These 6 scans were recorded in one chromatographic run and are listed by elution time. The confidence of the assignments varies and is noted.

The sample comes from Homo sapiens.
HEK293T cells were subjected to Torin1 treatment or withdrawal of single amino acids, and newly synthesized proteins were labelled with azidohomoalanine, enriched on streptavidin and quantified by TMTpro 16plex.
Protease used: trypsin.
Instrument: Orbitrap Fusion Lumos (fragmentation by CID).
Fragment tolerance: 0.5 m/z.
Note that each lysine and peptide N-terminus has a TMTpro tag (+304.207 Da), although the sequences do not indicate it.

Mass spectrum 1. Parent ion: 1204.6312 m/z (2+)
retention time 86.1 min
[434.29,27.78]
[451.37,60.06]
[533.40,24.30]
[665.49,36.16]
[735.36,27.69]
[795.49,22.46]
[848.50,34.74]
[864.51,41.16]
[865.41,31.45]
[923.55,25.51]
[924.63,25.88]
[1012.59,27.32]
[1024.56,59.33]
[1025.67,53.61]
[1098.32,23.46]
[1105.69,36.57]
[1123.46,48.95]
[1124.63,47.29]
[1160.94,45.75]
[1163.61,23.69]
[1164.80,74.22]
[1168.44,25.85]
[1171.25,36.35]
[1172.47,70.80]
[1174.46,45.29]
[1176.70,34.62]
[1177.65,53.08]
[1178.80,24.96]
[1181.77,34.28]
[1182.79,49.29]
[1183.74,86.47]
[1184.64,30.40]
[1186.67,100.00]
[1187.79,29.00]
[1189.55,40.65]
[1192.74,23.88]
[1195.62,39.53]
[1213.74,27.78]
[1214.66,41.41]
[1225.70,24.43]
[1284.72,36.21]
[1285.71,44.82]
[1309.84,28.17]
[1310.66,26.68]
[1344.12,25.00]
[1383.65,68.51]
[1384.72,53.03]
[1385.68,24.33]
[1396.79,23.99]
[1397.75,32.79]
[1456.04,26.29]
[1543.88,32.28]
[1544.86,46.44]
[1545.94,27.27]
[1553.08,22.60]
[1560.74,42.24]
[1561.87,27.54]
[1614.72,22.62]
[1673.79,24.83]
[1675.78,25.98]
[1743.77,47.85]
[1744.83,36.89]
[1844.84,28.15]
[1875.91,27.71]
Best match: EVMAEFSDAVTEETLK isolated at M+1
ID confidence: very high
Runners-up: none
Modifications: only the fixed ones
Species: Homo sapiens
Assignments: 434.29: b1, 451.37: y1, 533.40: b2, 665.49: y3, 735.36: b4, 864.51: b5, 923.55: y5, 1024.56: y6, 1098.32: b7, 1123.46: y7, 1213.74: b8, 1284.72: b9, 1309.84: y9, 1310.66: y9 M+1, 1383.65: b10, 1384.72: b10 M+1, 1396.79: y10, 1543.88: y11, 1743.77: y13, 1744.83: y13 M+1

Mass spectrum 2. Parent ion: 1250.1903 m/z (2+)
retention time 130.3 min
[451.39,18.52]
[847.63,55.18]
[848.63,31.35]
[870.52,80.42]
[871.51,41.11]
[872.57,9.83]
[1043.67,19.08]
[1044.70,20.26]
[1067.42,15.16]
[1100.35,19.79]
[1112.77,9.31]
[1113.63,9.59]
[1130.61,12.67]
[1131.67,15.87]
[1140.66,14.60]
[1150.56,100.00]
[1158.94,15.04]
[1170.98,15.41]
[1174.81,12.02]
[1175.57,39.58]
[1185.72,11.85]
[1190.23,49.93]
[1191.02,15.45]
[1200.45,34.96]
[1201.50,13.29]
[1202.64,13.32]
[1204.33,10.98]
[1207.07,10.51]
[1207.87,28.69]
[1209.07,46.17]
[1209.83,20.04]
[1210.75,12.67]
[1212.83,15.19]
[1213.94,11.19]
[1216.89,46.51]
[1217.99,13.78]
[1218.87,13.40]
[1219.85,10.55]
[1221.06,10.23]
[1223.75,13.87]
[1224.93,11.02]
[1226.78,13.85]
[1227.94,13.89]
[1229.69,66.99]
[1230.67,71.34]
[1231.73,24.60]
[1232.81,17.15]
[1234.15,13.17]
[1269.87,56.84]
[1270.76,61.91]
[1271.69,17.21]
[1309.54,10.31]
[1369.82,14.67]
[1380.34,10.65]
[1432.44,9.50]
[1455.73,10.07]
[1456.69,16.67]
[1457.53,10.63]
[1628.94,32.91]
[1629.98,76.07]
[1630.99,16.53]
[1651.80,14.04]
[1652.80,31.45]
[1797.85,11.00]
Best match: WTYDPYVPEPVPWLK isolated at M+1
ID confidence: very high
Runners-up: none
Modifications: only the fixed ones
Species: Homo sapiens
Assignments: 451.39: y1, 847.63: y4, 848.63: y4 M+1, 870.52: b4, 871.51: b4 M+1, 1043.67: y6, 1113.63: b6-NH3, 1130.61: b6, 1229.69: b7, 1269.87: y8, 1455.73: b9, 1628.94: y11, 1651.80: b11

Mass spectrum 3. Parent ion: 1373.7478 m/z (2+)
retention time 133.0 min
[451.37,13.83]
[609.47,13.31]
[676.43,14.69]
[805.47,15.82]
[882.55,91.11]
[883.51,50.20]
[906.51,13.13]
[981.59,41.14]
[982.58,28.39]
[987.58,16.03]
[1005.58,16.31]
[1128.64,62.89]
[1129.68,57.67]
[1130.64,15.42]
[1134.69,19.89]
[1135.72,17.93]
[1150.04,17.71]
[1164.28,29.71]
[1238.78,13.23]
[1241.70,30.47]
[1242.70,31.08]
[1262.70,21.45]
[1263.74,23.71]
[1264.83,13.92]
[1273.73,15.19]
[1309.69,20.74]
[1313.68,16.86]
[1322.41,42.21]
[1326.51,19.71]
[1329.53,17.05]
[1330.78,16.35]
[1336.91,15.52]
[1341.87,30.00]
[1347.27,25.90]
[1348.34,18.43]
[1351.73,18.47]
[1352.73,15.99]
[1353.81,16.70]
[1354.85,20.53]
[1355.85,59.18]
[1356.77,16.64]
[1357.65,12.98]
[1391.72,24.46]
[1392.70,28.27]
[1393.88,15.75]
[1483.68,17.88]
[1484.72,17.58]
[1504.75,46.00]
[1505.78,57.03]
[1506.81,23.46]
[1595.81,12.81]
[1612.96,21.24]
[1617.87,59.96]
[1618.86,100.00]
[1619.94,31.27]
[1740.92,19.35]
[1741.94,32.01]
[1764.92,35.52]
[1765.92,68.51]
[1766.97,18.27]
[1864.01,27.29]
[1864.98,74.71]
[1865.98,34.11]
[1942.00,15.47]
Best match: NSAVETVEQELLFVGSETGK isolated at M+1
ID confidence: low
Runners-up: NSAVETVEQ[+0.9840]ELLFVGSETGK, very low
Species: Homo sapiens
Assignments under the best match: 451.37: y1, 609.47: y3, 676.43: b4, 805.47: b5, 882.55: y6, 883.51: y6 M+1, 906.51: b6, 981.59: y7, 982.58: y7 M+1, 987.58: b7-H2O, 1005.58: b7, 1128.64: y8, 1134.69: b8, 1135.72: b8 M+1, 1164.28: y19++, 1241.70: y9, 1262.70: b9, 1354.85: y10, 1391.72: b10, 1504.75: b11, 1617.87: b12, 1740.92: y13, 1764.92: b13, 1864.01: b14

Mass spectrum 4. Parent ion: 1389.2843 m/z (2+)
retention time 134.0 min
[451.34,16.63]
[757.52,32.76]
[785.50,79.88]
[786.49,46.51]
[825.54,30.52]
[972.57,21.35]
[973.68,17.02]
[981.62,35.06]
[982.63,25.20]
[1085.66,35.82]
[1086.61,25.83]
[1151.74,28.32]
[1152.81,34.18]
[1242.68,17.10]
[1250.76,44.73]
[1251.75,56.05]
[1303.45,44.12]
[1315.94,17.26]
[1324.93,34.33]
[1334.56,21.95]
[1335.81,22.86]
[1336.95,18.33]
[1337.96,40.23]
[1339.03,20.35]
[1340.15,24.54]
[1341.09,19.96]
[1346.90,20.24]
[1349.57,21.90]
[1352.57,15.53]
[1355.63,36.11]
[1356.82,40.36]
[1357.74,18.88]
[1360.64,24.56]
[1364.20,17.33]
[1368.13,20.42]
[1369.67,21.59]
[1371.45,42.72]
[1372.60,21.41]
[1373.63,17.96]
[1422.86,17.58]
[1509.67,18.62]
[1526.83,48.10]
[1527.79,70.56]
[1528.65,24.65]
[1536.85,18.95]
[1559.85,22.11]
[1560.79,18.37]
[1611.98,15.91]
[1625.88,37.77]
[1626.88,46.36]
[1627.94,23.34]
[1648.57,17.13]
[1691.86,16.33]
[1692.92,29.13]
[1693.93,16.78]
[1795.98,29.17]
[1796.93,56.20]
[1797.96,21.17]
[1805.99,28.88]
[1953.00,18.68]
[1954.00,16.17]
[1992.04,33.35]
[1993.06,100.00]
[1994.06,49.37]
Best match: IFGYPVGIVGN[+0.9840]NGVLFSESAK
ID confidence: moderate
Runners-up: IFGYPVGIVGNN[+0.9840]GVLFSESAK, very low
Species: Homo sapiens
Assignments under the best match: 451.34: y1, 757.52: a4, 785.50: b4, 786.49: b4 M+1, 825.54: y5, 972.57: y6, 981.62: b6, 982.63: b6 M+1, 1085.66: y7, 1086.61: y7 M+1, 1151.74: b8, 1250.76: b9, 1355.63: y10, 1422.86: b11, 1527.79: y12, 1528.65: y12 M+1, 1536.85: b12, 1626.88: y13, 1627.94: y13 M+1, 1692.92: b14, 1693.93: b14 M+1, 1796.93: y15, 1797.96: y15 M+1, 1805.99: b15, 1953.00: b16, 1954.00: b16 M+1, 1993.06: y17, 1994.06: y17 M+1

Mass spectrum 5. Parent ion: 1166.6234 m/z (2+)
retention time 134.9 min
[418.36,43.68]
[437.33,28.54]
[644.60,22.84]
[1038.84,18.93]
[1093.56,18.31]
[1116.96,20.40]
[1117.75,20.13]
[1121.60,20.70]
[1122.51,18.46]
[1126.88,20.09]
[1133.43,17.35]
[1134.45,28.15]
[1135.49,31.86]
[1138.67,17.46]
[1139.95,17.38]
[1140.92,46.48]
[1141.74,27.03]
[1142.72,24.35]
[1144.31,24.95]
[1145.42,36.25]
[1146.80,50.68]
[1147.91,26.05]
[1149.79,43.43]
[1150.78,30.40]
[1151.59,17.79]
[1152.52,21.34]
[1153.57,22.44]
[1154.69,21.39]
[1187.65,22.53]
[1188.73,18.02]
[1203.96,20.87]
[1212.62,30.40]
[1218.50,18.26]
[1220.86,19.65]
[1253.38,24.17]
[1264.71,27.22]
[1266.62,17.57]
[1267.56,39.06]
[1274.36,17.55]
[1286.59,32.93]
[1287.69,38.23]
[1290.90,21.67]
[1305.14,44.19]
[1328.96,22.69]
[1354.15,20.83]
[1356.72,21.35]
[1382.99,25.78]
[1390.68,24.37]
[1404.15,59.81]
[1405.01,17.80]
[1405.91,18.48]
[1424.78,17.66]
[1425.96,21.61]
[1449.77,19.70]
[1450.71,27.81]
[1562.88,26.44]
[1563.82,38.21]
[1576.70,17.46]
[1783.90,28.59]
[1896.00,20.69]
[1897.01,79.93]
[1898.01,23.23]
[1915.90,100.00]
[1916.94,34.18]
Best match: IPELGEEDVYIGYLPLAH
ID confidence: very low
Runners-up: none
Assignments: 418.36: b1, 437.33: y4, 1187.65: b8, 1188.73: b8 M+1, 1286.59: b9, 1449.77: b10, 1562.88: b11, 1896.00: b14

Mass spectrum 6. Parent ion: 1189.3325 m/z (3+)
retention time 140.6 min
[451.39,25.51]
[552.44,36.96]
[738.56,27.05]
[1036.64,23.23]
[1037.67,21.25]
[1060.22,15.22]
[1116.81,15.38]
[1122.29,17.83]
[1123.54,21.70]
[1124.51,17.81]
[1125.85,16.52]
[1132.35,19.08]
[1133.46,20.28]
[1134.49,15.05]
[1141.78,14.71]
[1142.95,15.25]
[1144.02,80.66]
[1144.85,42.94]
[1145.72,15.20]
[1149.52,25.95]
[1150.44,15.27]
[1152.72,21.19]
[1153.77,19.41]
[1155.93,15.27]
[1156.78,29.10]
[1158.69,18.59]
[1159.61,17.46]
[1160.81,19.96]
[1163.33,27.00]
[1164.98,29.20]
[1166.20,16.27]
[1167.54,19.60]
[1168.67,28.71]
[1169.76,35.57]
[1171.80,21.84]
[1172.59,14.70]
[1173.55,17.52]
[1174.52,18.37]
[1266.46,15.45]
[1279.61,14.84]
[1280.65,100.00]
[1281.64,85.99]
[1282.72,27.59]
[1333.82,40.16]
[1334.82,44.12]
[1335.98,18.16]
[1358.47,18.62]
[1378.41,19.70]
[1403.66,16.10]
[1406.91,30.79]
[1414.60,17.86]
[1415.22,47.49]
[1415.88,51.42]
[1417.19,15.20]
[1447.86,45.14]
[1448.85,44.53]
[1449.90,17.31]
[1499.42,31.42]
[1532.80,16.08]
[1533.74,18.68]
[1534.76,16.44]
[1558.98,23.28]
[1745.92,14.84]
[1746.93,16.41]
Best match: YSVTGPGADQPPTGIFIINPISGQLSVTK
ID confidence: high
Runners-up: none
Modifications: only the fixed ones
Mass error: +1.9 ppm
Species: Homo sapiens
Assignments: 451.39: y1, 552.44: y2, 738.56: y4, 1036.64: y7, 1060.22: b18++, 1123.54: y8, 1124.51: y8 M+1, 1144.02: y19++, 1152.72: b9, 1153.77: b9 M+1, 1156.78: b20-H2O++, 1280.65: b10, 1281.64: b10 M+1, 1333.82: y10, 1358.47: b24++, 1415.22: b25++, 1447.86: y11, 1448.85: y11 M+1, 1745.92: b15, 1746.93: b15 M+1